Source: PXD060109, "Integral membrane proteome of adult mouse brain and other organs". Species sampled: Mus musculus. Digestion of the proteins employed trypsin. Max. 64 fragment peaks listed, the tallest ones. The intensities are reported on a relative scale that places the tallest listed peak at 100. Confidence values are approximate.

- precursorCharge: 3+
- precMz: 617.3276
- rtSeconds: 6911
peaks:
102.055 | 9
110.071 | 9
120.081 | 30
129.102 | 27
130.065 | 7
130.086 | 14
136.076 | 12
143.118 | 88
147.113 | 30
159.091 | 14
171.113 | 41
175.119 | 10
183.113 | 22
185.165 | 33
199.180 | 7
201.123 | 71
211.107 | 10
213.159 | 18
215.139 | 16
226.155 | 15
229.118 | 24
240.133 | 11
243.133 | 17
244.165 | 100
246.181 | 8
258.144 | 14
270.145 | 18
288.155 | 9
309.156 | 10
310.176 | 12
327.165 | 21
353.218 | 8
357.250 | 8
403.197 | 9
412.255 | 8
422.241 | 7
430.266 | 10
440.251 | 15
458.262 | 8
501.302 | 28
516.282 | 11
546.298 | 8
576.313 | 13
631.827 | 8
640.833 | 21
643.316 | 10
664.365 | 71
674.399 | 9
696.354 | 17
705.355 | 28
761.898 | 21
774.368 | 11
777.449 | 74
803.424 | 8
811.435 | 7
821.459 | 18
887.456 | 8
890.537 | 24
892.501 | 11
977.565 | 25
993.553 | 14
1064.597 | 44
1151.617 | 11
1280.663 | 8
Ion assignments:
102.055	a1
120.081	immonium F
129.102	y1-H2O
130.086	y1-NH3
147.113	y1
159.091	immonium W
201.123	a2
211.107	b2-H2O
229.118	b2
246.181	y2
310.176	b3-H2O
546.298	y4
576.313	y10++
631.827	y11-H2O++
640.833	y11++
674.399	y5
696.354	y12-H2O++
705.355	y12++
761.898	y13++
811.435	y14++
821.459	y6
892.501	y7
993.553	y8
1151.617	y10
1280.663	y11
Potential peptides:
#1 EVVLEEGTTAFKNWVK, confident
Formula: C85H132N20O26; Precursor error: -0.6 ppm; Explained intensity: 34%; Bond coverage: 12 of 15; Protein match: Platelet glycoprotein 4 (Cd36, Q08857); Protein positions: 41-56; Precursor neutral mass: 1848.961 Da
Another precursor seems to contribute: GLSSLLYGSIPK, charge 2, m/z 617.86; its peaks: b2 171.113, y2 244.165, b3 258.144, y3 357.250, b5 458.262, y5 501.302, y6 664.365, y7 777.449, y8 890.537, y9 977.565, y10 1064.597